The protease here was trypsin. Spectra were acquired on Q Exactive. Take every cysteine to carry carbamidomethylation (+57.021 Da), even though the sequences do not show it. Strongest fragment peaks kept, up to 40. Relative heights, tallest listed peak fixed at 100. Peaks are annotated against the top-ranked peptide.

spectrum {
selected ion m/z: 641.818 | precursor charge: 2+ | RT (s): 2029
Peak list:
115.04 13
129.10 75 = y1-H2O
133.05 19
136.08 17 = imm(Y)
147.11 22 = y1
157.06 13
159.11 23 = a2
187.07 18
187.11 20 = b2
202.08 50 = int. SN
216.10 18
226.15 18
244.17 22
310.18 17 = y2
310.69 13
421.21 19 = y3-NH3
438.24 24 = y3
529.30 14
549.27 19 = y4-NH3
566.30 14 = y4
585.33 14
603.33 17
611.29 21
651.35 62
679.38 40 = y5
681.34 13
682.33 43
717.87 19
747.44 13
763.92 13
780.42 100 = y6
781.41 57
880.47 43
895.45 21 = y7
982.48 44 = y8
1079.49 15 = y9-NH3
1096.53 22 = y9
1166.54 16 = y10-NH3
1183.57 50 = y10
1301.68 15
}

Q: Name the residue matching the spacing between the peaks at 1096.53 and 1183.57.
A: A residue mass of 87.03, that of serine (S), matches the observed gap of 87.04.

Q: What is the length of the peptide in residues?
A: The peptide has 11 residues.

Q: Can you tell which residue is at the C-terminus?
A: K, lysine.

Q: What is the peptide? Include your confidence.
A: VSNSDTLQQYK (prob. 0.99)